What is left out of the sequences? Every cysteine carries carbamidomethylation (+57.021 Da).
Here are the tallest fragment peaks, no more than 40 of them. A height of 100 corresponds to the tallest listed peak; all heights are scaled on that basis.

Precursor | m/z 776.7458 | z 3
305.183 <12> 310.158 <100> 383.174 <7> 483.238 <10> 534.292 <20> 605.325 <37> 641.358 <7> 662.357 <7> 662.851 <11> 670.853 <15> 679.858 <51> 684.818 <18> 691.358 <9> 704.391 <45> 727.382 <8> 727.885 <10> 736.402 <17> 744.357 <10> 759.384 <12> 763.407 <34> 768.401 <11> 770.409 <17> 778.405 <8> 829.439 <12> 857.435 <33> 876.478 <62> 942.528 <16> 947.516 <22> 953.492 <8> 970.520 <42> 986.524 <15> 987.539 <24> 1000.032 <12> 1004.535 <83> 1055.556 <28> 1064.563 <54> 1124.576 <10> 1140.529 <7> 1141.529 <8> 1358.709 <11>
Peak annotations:
y3 +SAK: 305.183
y5 +TQ: 534.292
y6 +A: 605.325
y7 +V: 704.391
y9 +TA: 876.478
y10 +A: 947.516
y11 +G: 1004.535
y12 +K[Biotin]: 1358.709
y12 2+: 679.858
y13 2+ +I: 736.402
y17 2+: 942.528
y18 2+ +D: 1000.032
y19 2+ +E: 1064.563
b7: 744.357
b8 +L: 857.435
b9 +I: 970.520
b10 2+ +K[Biotin]: 662.851
b11 2+ +G: 691.358
y11-H2O: 986.524
y12-H2O 2+: 670.853
y13-NH3 2+: 727.885
y19-H2O 2+: 1055.556
b9-NH3: 953.492
b13-H2O 2+: 768.401
a8: 829.439
internal-K[Biotin]GA: 483.238
Match: TVEDNKGLIK[Biotin]GATAVATQSAK, probability 90%
Modified residues: biotinylation on K10
Elemental formula: C99H170N28O34S
Calculated mass: 2327.2155 Da
Mass error: +0.0 ppm
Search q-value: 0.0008
Observed mass: 2327.216 Da
Order not shown by the fragments: T1-V2, N5-G7, T13-A14, T17-Q18, S19-K21

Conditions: Taxon: Myxococcus xanthus. Conditions of this sample: material: cells; treatment: biotin 100 µM and cephalexin 35 µg/ml; time: 4 h; medium: 1% CTT liquid medium; extract: streptavidin enrichment of biotinylated proteins, on-bead tryptic digest. enzyme=trypsin. The measurements used Orbitrap Exploris 480 as the mass spectrometer and HCD for fragmentation.